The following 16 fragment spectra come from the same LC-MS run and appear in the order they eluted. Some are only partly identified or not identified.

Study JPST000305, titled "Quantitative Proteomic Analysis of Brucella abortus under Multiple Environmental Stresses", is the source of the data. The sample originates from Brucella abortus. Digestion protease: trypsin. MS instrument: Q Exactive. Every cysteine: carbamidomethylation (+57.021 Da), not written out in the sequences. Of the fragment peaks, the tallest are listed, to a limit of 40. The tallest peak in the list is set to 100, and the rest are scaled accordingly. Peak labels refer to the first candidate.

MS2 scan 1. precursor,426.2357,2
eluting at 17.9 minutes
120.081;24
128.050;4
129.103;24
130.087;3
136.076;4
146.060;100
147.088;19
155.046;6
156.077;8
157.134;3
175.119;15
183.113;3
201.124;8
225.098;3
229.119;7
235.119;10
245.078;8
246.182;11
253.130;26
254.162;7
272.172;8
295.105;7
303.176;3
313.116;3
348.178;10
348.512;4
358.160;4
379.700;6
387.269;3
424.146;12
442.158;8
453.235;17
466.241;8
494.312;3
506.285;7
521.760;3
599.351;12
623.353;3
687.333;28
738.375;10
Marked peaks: 156.077 is y1 +H; 253.130 is y2 +P; 494.312 is y4 +LK; 623.353 is y5 +E; 738.375 is y6 +D; 229.119 is b2 +LD; 358.160 is b3 +E; 235.119 is y2-18; 303.176 is y5-18^2; 453.235 is b4-18; 201.124 is a2
Suggested sequence: LDELKPH 98%
Matched intensity: 22% | Backbone bonds with an ion: 5 of 6 | Stretches of unproven order: L4-K5

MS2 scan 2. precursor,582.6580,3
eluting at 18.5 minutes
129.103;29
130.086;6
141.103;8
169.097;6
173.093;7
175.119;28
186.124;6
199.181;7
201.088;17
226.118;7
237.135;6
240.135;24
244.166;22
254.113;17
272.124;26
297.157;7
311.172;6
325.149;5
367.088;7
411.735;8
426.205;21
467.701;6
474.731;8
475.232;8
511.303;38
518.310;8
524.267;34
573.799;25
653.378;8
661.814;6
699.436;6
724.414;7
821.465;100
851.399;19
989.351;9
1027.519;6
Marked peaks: 244.166 is y2 +PK; 699.436 is y6; 237.135 is b2 +HV; 851.399 is b7; 426.205 is b7^2; 474.731 is b8^2 +P; 524.267 is b9^2 +V; 573.799 is b10^2 +V; 129.103 is y1-18; 130.086 is y1-17; 475.232 is b8^2 13C
Suggested sequence: HVEREEAPVVVEKPK 90%
Matched intensity: 33% | Backbone bonds with an ion: 6 of 14 | Stretches of unproven order: H1-V2, E3-A7, V11-K13, P14-K15

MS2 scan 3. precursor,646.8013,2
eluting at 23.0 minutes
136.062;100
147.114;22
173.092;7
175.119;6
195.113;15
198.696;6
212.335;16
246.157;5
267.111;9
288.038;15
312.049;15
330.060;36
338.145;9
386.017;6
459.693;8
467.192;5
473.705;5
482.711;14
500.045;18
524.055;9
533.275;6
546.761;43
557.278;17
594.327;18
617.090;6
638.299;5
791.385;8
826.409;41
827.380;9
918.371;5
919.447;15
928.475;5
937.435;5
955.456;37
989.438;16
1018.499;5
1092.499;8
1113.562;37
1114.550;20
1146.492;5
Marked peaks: -
Suggested sequence: none found

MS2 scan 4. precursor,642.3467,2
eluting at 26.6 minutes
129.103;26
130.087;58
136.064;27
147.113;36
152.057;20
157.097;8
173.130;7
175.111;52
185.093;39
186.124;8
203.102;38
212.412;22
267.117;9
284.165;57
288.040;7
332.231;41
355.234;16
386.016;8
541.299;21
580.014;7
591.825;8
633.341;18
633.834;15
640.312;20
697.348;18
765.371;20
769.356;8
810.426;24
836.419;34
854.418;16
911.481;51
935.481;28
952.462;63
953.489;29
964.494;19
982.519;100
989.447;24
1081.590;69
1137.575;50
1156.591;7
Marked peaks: 147.113 is y1 +K; 332.231 is y3 +GK; 697.348 is y6 +EVD[+21.9819]; 810.426 is y7 +I; 911.481 is y8 +T; 982.519 is y9 +A; 1081.590 is y10 +V; 541.299 is y10^2; 591.825 is y11^2 +T; 203.102 is b2 +TT; 952.462 is b9; 1137.575 is b11 +GK; 129.103 is y1-18; 130.087 is y1-17; 964.494 is y9-18; 185.093 is b2-18; 284.165 is b3-18; 175.111 is a2; 633.341 is p-18^2; 633.834 is p-17^2; 186.124 is internal-GK
Suggested sequence: TTVATIEVDGKK + a sodium ion in place of a proton (+21.982 Da) (site open) 90%

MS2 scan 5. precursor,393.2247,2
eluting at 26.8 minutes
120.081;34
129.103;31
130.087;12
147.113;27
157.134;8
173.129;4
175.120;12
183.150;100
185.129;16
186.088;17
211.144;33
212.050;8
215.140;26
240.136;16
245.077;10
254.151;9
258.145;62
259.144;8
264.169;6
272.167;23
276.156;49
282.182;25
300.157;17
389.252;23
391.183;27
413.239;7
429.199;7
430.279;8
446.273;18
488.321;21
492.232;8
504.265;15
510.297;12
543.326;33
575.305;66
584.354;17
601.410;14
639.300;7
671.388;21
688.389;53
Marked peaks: 147.113 is y1 +K; 276.156 is y2 +E; 391.183 is y3 +D; 504.265 is y4 +L; 575.305 is y5 +A; 688.389 is y6 +L; 211.144 is b2 +PL; 282.182 is b3 +A; 510.297 is b5 +LD; 129.103 is y1-18; 130.087 is y1-17; 258.145 is y2-18; 264.169 is b3-18; 183.150 is a2; 157.134 is internal-LA-28; 185.129 is internal-LA; 245.077 is internal-DE; 300.157 is internal-ALD; 413.239 is internal-LALD; 429.199 is internal-ALDE
Suggested sequence: PLALDEK 99%
Matched intensity: 64% | Backbone bonds with an ion: 6 of 6 | Stretches of unproven order: none

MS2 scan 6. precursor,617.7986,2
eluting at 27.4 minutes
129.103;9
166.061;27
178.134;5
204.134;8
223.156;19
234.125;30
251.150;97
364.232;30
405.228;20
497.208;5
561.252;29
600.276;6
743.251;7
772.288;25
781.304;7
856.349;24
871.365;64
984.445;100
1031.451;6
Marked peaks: 204.134 is y2 +GK; 772.288 is y7; 871.365 is y8 +V; 984.445 is y9 +L; 561.252 is y10^2 +H; 251.150 is b2 +LH; 364.232 is b3 +L; 1031.451 is b9; 129.103 is y1-18; 223.156 is a2
Suggested sequence: LHLVAEACDGK with a sodium ion in place of a proton (+21.982 Da); the site is not settled 90%

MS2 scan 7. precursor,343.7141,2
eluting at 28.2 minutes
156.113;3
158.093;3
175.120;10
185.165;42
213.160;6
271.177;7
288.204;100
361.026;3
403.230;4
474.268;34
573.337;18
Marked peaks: 403.230 is y5; 474.268 is y6 +A; 573.337 is y7 +V; 213.160 is b2 +LV; 185.165 is a2
Suggested sequence: LVAGAGAK 90%
Matched intensity: 45% | Backbone bonds with an ion: 3 of 7 | Stretches of unproven order: G4-K8

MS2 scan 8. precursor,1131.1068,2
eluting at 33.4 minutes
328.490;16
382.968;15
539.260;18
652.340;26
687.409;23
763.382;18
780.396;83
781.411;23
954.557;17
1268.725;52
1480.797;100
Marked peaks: 687.409 is y7; 954.557 is y10 +PVA; 1268.725 is y13 +GEK; 1480.797 is y15 +PN[+0.9840]; 539.260 is b5; 652.340 is b6 +L; 780.396 is b7 +Q; 763.382 is b7-17
Suggested sequence: ISHNSLQPN[+0.9840]GEKPVAPSAITAK at M+1 85%
Matched intensity: 86% | Backbone bonds with an ion: 6 of 21 | Stretches of unproven order: I1-S5, P8-N9, G10-K12, P13-A15, P16-K22

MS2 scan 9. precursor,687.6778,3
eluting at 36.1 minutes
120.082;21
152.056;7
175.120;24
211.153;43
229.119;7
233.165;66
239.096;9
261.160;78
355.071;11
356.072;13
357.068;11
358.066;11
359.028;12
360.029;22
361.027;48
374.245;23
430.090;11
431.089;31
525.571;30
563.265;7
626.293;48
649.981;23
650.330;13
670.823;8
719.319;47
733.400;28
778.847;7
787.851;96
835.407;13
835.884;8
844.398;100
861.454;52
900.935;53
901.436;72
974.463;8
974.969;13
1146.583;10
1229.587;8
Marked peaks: 175.120 is y1 +R; 626.293 is y11^2; 719.319 is y13^2 +AD; 787.851 is y14^2 +H; 844.398 is y15^2 +L; 563.265 is y15^3; 900.935 is y16^2 +I; 974.463 is y17^2 +F; 649.981 is y17^3; 261.160 is b2 +IF; 374.245 is b3 +I; 670.823 is b11^2; 778.847 is y14-18^2; 835.884 is y15-17^2; 233.165 is a2; 120.082 is imm(F); 901.436 is y16^2 13C; 974.969 is y17^2 13C
Suggested sequence: IFILHADHEQNASTSTVR plus a sodium ion in place of a proton (+21.982 Da), site not determined 40%

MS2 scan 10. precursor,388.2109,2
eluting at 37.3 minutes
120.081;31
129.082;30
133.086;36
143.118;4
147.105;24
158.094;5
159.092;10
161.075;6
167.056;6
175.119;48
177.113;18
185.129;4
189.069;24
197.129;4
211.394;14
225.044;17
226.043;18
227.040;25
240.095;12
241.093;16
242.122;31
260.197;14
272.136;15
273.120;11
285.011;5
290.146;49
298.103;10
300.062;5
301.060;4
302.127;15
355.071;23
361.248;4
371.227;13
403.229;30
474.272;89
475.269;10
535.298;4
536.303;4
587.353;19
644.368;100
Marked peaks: 175.119 is y1 +R; 290.146 is y2 +N[+0.9840]; 403.229 is y3 +L; 474.272 is y4 +A; 587.353 is y5 +I; 644.368 is y6 +G; 189.069 is b2 +MG; 158.094 is y1-17; 272.136 is y2-18; 273.120 is y2-17; 161.075 is a2; 185.129 is internal-IA
Suggested sequence: MGIALN[+0.9840]R 99%
Matched intensity: 50% | Backbone bonds with an ion: 6 of 6 | Stretches of unproven order: none

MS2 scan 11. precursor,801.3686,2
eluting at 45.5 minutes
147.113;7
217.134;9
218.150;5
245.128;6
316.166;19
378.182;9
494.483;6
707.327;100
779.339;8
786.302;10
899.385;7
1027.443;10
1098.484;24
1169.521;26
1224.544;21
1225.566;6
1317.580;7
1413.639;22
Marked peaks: 147.113 is y1 +K; 218.150 is y2 +A; 378.182 is y3 +C; 786.302 is y7; 899.385 is y8 +I; 1027.443 is y9 +Q; 1098.484 is y10 +A; 1169.521 is y11 +A; 1413.639 is y13 +PF; 707.327 is y13^2; 1224.544 is b12; 217.134 is internal-PF-28; 245.128 is internal-PF; 316.166 is internal-PFA
Suggested sequence: STPFAAQIAAEDCAK and a sodium ion in place of a proton (+21.982 Da), position not fixed by the fragments 90%

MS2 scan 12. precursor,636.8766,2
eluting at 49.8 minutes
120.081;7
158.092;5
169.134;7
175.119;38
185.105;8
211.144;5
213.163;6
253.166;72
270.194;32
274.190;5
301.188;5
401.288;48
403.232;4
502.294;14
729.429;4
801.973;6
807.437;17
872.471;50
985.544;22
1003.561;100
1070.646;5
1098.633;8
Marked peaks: 175.119 is y1 +R; 401.288 is y3 +LI; 807.437 is y7; 1003.561 is y9 +PV; 270.194 is b2 +IR; 872.471 is b8; 985.544 is b9 +L; 1098.633 is b10 +I; 158.092 is y1-17; 253.166 is b2-17; 120.081 is imm(F)
Suggested sequence: IRPVGSFDLIR 99%
Matched intensity: 85% | Backbone bonds with an ion: 5 of 10 | Stretches of unproven order: I1-R2, P3-V4, G5-D8

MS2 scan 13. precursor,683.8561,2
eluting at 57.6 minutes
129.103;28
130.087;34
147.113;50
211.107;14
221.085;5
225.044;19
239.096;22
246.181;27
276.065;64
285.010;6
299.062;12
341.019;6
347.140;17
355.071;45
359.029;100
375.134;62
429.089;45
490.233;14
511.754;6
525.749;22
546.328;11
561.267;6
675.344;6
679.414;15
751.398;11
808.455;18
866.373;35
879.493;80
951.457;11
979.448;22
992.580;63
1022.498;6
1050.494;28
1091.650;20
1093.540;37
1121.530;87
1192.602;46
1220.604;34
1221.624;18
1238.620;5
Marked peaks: 147.113 is y1 +K; 246.181 is y2 +V; 808.455 is y8; 879.493 is y9 +A; 992.580 is y10 +I; 1091.650 is y11 +V; 546.328 is y11^2; 276.065 is b2 +CD; 375.134 is b3 +V; 866.373 is b8; 979.448 is b9 +I; 1050.494 is b10 +A; 1121.530 is b11 +A; 1220.604 is b12 +V; 129.103 is y1-18; 130.087 is y1-17; 347.140 is a3; 951.457 is a9; 1022.498 is a10; 1093.540 is a11; 1192.602 is a12; 675.344 is p-17^2
Suggested sequence: CDVIAEGVIAAVK, carrying a sodium ion in place of a proton (+21.982 Da) at an undetermined site 90%

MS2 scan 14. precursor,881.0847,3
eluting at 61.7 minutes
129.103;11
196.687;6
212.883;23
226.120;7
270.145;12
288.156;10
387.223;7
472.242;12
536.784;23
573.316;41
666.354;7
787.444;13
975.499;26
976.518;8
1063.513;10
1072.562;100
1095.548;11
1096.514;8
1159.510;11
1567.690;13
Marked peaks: 573.316 is y5; 787.444 is y7 +TL; 975.499 is y9 +GM; 1072.562 is y10 +P; 536.784 is y10^2; 666.354 is b6; 1063.513 is b9 +YAY; 1567.690 is b13; 226.120 is internal-PQ
Suggested sequence: SKPQPQYAYEDMEPGMTLPFGPR at M+2 90%
Matched intensity: 66% | Backbone bonds with an ion: 6 of 22 | Stretches of unproven order: S1-Q6, Y7-Y9, E10-E13, G15-M16, T17-L18, P19-R23

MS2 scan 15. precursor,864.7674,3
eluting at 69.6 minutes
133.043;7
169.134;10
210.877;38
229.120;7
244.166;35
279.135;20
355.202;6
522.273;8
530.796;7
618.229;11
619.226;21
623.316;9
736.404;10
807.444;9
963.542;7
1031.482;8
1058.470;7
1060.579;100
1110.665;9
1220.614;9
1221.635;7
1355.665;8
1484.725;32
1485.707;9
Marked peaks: 279.135 is y2 +PY; 522.273 is y4 +SR; 623.316 is y5 +T; 736.404 is y6 +L; 807.444 is y7 +A; 963.542 is y9 +VG; 1060.579 is y10 +P; 530.796 is y10^2; 1220.614 is y11 +C; 1031.482 is b10; 1355.665 is b13-17; 229.120 is internal-ID; 133.043 is imm(C(cam))
Suggested sequence: AMTSELQGNVIDLCPVGALTSRPY 90%
Matched intensity: 53% | Backbone bonds with an ion: 9 of 23 | Stretches of unproven order: A1-V10, I11-L13, V16-G17, S21-R22, P23-Y24

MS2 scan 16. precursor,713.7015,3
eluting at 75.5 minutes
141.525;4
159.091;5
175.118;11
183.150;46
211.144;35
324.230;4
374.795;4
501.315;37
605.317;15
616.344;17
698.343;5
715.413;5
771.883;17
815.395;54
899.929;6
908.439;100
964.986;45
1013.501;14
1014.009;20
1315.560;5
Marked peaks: 175.118 is y1 +R; 501.315 is y5; 616.344 is y6 +D; 715.413 is y7 +V; 698.343 is y14^2; 771.883 is y15^2 +F; 815.395 is y16^2 +S; 908.439 is y17^2 +W; 964.986 is y18^2 +I; 1013.501 is y19^2 +P; 211.144 is b2 +LP; 324.230 is b3 +I; 899.929 is y17-17^2; 183.150 is a2; 159.091 is imm(W); 1014.009 is y19^2 13C
Suggested sequence: LPIWSFADTNGSLVDGLGVR with a sodium ion in place of a proton (+21.982 Da); the site is not settled 90%